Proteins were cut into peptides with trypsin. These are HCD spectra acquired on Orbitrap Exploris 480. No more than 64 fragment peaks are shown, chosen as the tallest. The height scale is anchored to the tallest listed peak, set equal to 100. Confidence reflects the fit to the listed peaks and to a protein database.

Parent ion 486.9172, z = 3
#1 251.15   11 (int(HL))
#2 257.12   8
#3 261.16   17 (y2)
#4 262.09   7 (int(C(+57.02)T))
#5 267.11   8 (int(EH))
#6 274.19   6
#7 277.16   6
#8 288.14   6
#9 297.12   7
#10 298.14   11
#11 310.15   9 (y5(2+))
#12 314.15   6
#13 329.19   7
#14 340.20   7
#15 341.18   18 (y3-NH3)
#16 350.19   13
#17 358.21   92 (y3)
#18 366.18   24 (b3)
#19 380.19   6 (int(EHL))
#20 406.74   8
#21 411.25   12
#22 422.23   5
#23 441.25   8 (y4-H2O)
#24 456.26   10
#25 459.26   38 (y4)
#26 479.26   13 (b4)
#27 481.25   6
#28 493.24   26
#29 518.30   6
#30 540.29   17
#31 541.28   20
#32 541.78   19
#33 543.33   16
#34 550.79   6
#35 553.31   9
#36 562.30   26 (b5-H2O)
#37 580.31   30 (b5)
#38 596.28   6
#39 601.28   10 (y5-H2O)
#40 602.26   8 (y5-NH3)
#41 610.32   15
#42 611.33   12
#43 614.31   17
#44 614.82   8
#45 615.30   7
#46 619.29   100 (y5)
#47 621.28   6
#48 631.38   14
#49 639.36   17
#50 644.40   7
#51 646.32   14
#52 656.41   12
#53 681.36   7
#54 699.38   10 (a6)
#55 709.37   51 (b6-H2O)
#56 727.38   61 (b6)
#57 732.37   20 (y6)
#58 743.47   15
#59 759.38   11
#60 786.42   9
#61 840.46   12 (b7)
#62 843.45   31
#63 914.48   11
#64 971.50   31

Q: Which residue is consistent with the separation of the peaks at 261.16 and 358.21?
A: Gap: 97.05 | Match: proline (P) | Residue mass: 97.05

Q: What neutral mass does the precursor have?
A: The value is 1457.730 Da, the product of (m/z − 1.00728) and 3.

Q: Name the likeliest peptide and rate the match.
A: VEHLTFIC(+57.02)TPNK (firm)

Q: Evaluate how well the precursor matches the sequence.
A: Theoretical m/z = 486.9185, thus error = -2.7 ppm.

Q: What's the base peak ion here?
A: Ion y5 is the peak at m/z 619.29: the last 5 residues (CTPNK), charge 1+.

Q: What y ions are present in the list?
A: y2, y3, y4, y5 and y6.